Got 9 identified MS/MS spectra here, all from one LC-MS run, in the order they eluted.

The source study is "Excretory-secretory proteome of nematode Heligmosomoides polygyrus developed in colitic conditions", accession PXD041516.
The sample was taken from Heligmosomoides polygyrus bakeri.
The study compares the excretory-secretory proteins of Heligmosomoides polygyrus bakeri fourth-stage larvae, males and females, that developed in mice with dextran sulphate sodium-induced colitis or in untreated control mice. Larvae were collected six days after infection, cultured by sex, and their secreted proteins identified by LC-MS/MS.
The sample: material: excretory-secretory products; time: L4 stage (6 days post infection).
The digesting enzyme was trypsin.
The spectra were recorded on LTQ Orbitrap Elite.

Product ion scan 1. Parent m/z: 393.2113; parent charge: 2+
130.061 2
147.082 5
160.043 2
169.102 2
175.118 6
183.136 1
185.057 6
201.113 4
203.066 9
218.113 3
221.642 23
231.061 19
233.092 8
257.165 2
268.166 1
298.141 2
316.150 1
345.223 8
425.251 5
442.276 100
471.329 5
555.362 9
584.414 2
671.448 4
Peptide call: DDLPAVR - 99%
Modifications: none; Intensity explained: 79%; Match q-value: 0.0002
Assignments: 442.28: y4 | 221.64: y4 2+ | 231.06: b2 | 203.07: a2 | 555.36: y5 | 345.22: y3 | 175.12: y1 | 425.25: y4-NH3 | 268.17: PAV internal | 316.15: a3

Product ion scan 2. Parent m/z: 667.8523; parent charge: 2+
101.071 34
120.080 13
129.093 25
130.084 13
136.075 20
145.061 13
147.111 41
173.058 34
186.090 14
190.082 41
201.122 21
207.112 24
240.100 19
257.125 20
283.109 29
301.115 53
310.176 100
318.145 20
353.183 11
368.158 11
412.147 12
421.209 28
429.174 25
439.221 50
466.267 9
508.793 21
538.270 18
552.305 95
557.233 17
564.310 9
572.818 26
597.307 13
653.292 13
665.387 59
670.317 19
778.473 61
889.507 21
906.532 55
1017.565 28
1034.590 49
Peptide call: DGQQQLILEYK - 99%
Modifications: none; Intensity explained: 77%; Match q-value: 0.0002
Assignments: 310.18: y2 | 552.31: y4 | 778.47: y6 | 665.39: y5 | 906.53: y7 | 301.12: b3 | 439.22: y3 | 1034.59: y8 | 147.11: y1 | 101.07: Q immonium | 173.06: b2 | 1017.57: y8-NH3 | 421.21: y3-H2O | 572.82: y9-H2O 2+ | 429.17: b4 | 508.79: y8-H2O 2+ | 889.51: y7-NH3 | 136.08: Y immonium | 257.13: QQ internal | 670.32: b6 | 557.23: b5 | 130.08: y1-NH3 | 145.06: a2 | 653.29: b6-NH3 | 412.15: b4-NH3

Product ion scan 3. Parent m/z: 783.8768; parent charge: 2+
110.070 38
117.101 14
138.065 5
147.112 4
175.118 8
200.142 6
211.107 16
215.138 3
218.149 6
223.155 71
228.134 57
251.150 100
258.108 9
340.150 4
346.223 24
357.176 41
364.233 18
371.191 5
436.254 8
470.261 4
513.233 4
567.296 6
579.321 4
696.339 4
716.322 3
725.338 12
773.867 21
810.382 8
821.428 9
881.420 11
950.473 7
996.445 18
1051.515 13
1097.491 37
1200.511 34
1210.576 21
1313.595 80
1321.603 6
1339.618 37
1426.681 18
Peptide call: VQELTDANEMAFAK - 99%
Modifications: none; Intensity explained: 39%; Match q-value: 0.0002
Assignments: 228.13: b2 | 357.18: b3 | 1097.49: y10 | 1339.62: y12 | 1210.58: y11 | 996.45: y9 | 211.11: b2-NH3 | 725.34: y13-H2O 2+ | 881.42: y8 | 436.25: y4 | 810.38: y7 | 567.30: y5 | 218.15: y2 | 200.14: a2 | 1321.60: y12-H2O | 371.19: QEL internal | 470.26: b4 | 696.34: y6 | 147.11: y1 | 340.15: b3-NH3

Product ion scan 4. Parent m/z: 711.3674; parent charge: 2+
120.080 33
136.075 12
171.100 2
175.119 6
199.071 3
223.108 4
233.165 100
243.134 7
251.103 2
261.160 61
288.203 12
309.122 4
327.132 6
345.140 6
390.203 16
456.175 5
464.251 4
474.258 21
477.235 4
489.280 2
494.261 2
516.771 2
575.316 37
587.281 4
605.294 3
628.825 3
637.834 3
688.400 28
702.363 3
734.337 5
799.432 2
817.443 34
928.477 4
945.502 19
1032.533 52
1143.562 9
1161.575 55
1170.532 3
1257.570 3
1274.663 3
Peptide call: FLESQEITGELR - 99%
Modifications: none; Intensity explained: 89%; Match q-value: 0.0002
Assignments: 233.17: a2 | 261.16: b2 | 1161.58: y10 | 1032.53: y9 | 575.32: y5 | 817.44: y7 | 120.08: F immonium | 688.40: y6 | 945.50: y8 | 390.20: b3 | 288.20: y2 | 1143.56: y10-H2O | 243.13: LE internal | 327.13: ESQ-H2O internal | 175.12: y1 | 345.14: ESQ internal | 734.34: b6 | 928.48: y8-NH3 | 587.28: b5-H2O | 477.24: b4 | 464.25: y8-H2O 2+ | 702.36: precursor-H2O 2+ | 1274.66: y11 | 628.83: y11-H2O 2+ | 605.29: b5 | 637.83: y11 2+ | 516.77: y9 2+ | 799.43: y7-H2O

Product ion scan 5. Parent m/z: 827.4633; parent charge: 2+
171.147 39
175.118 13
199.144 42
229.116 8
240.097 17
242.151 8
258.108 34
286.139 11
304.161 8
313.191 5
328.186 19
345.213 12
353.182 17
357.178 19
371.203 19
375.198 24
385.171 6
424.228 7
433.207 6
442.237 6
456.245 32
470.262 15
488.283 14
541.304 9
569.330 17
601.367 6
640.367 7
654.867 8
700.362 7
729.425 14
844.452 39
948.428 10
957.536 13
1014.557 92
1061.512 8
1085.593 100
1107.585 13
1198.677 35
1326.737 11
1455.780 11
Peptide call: VVEQLAGIDQLLAER - 99%
Modifications: none; Intensity explained: 83%; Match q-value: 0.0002
Assignments: 1085.59: y10 | 1014.56: y9 | 199.14: b2 | 171.15: a2 | 844.45: y7 | 1198.68: y11 | 258.11: EQ internal | 456.25: b4 | 375.20: y3 | 357.18: VEQ internal | 328.19: b3 | 569.33: b5 | 240.10: EQ-H2O internal | 470.26: y8-H2O 2+ | 729.43: y6 | 488.28: y4 | 957.54: y8 | 175.12: y1 | 1455.78: y13 | 286.14: GID internal | 1326.74: y12 | 304.16: y2 | 654.87: y12-H2O 2+ | 242.15: QL internal | 640.37: b6 | 601.37: y5

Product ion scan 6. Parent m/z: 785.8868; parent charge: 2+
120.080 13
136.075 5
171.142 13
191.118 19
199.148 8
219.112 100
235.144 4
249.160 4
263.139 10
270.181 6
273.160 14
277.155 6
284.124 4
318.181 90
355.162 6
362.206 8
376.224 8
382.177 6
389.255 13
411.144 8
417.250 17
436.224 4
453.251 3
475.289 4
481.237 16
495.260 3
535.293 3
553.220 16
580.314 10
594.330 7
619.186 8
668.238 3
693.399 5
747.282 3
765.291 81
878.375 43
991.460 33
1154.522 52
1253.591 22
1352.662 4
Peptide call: FAVVYILPDAAC(+45.99)DK - 99%
Modifications: methylthio (MMTS) blocking on C12; Intensity explained: 85%; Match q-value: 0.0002
Assignments: 219.11: b2 | 318.18: b3 | 765.29: y7 | 1154.52: y10 | 878.38: y8 | 991.46: y9 | 1253.59: y11 | 191.12: a2 | 417.25: b4 | 389.26: a4 | 120.08: F immonium | 263.14: VY internal | 580.31: b5 | 619.19: PDAAC(+45.99)D internal | 362.21: VVY internal | 376.22: VYI internal | 277.16: YI internal | 270.18: AVV internal | 355.16: PDAA internal | 136.08: Y immonium | 693.40: b6 | 284.12: PDA internal | 235.14: VY-CO internal | 249.16: YI-CO internal | 1352.66: y12 | 475.29: VVYI internal | 668.24: y6 | 747.28: y7-H2O

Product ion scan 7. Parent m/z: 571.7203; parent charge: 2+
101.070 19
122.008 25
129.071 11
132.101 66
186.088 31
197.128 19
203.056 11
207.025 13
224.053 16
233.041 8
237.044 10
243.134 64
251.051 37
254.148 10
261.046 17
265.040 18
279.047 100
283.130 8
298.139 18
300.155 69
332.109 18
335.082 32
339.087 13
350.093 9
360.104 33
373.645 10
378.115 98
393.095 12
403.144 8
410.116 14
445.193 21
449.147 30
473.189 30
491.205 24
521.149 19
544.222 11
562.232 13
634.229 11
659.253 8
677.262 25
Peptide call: EC(+45.99)VIADC(+45.99)GQL - 99%
Modifications: methylthio (MMTS) blocking on C2 and methylthio (MMTS) blocking on C7; Intensity explained: 71%; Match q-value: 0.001
Assignments: 279.05: b2 | 378.12: b3 | 300.16: y3-NH3 | 132.10: y1 | 243.13: y2-NH3 | 251.05: a2 | 360.10: b3-H2O | 335.08: C(+45.99)GQ internal | 186.09: GQ internal | 473.19: b4-H2O | 449.15: y4-NH3 | 677.26: b6 | 491.21: b4 | 101.07: Q immonium | 207.03: C(+45.99)G internal | 562.23: b5 | 634.23: y6-H2O | 544.22: b5-H2O | 659.25: b6-H2O

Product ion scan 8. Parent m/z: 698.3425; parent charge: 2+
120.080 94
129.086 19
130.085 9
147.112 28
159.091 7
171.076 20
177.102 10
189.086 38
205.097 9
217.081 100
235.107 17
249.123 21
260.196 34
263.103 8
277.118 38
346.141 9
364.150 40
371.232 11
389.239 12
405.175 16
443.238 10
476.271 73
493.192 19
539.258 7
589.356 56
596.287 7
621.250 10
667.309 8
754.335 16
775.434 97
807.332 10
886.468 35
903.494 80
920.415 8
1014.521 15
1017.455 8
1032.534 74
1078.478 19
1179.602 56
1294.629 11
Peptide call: TDFEQWLSEIK - 99%
Modifications: none; Intensity explained: 88%; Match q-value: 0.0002
Assignments: 217.08: b2 | 775.43: y6 | 120.08: F immonium | 903.49: y7 | 1032.53: y8 | 476.27: y4 | 589.36: y5 | 1179.60: y9 | 364.15: b3 | 189.09: a2 | 277.12: FE internal | 886.47: y7-NH3 | 260.20: y2 | 147.11: y1 | 249.12: FE-CO internal | 493.19: b4 | 235.11: DF-CO internal | 405.18: FEQ internal | 1014.52: y8-H2O | 389.24: y3 | 371.23: y3-H2O | 1294.63: y10 | 807.33: b6 | 621.25: b5 | 130.09: y1-NH3 | 346.14: b3-H2O | 920.42: b7 | 263.10: DF internal | 159.09: W immonium

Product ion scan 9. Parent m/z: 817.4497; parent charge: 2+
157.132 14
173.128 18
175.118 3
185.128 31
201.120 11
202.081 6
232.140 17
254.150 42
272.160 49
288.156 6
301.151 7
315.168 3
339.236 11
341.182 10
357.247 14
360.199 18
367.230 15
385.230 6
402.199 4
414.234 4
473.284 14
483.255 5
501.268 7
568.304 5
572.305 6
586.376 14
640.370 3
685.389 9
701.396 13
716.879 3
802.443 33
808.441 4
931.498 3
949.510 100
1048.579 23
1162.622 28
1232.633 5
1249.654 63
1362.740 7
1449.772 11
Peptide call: IASISNVFTDLLQGR - 99%
Modifications: none; Intensity explained: 84%; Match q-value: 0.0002
Assignments: 949.51: y8 | 1249.65: y11 | 272.16: b3 | 254.15: b3-H2O | 802.44: y7 | 185.13: b2 | 1162.62: y10 | 1048.58: y9 | 360.20: y3 | 232.14: y2 | 367.23: b4-H2O | 157.13: a2 | 473.28: y4 | 701.40: y6 | 1449.77: y13 | 685.39: b7 | 301.15: SNV internal | 1362.74: y12 | 202.08: SN internal | 288.16: SIS internal | 1232.63: y11-NH3 | 568.30: b6-H2O | 414.23: ISNV internal | 402.20: SISN internal | 808.44: precursor-H2O 2+ | 716.88: y13-NH3 2+ | 315.17: ISN internal | 175.12: y1 | 931.50: y8-H2O